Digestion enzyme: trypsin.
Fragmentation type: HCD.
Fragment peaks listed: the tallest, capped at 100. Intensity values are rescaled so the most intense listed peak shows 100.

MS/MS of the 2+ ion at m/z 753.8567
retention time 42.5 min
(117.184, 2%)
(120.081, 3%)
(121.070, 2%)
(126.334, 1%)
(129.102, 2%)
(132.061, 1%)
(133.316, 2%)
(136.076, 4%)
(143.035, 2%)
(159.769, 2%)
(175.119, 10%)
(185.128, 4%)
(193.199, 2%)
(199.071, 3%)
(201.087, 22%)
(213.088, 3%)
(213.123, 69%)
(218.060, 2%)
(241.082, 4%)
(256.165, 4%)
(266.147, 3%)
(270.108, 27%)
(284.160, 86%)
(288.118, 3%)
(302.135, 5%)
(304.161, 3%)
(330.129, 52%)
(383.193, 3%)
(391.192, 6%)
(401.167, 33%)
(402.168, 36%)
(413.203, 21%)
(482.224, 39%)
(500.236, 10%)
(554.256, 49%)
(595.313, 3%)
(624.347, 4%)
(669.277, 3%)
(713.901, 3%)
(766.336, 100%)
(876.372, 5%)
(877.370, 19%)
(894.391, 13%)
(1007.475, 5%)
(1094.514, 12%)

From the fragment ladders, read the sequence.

Precursor at m/z 753.8567 and 2+, hence neutral mass 1505.699 Da.

y fragments, read from the C-terminus, starting with one water and one proton (19.018):
y1 175.119: +156.101 = R
y2 304.161: +129.042 = E
y3 391.192: +87.031 = S
y4 554.256: +163.064 = Y
y5 669.277: +115.021 = D
y6 766.336: +97.059 = P
y7 894.391: +128.055 = Q
y8 1007.475: +113.084 = L/I
y9 1094.514: +87.039 = S
From the final y ion to the whole peptide (MH+): 412.19 = residues left unassigned

b series | from N-terminus | start H+ (1.007):
b ion 213.123: +212.116 = residues left unassigned
b ion 284.160: +71.037 = A
b ion 413.203: +129.043 = E
b ion 500.236: +87.033 = S

Together the steps give <212.116>AESLQPDYSER, with each open stretch written as its mass. Read L as L or I.

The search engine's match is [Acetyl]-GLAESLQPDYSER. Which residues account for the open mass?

212.116 Da is [Acetyl]-GL, whose residues add up to 212.116.
Calculated mass 1505.700 Da; observed 1505.699 Da.

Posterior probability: 99%
Labelled peaks:
y6: 766.336
b3: 284.160
b2: 213.123
y4: 554.256
b5-H2O: 482.224
int. AES-H2O: 270.108
int. AE: 201.087
b4: 413.203
y7-NH3: 877.370
y7: 894.391
y9: 1094.514
y1: 175.119
b5: 500.236
y3: 391.192
y8: 1007.475
a2: 185.128
imm. Y: 136.076
a3: 256.165
b3-H2O: 266.147
y5: 669.277
int. PD: 213.088
y2: 304.161
b6-H2O: 595.313
int. AES: 288.118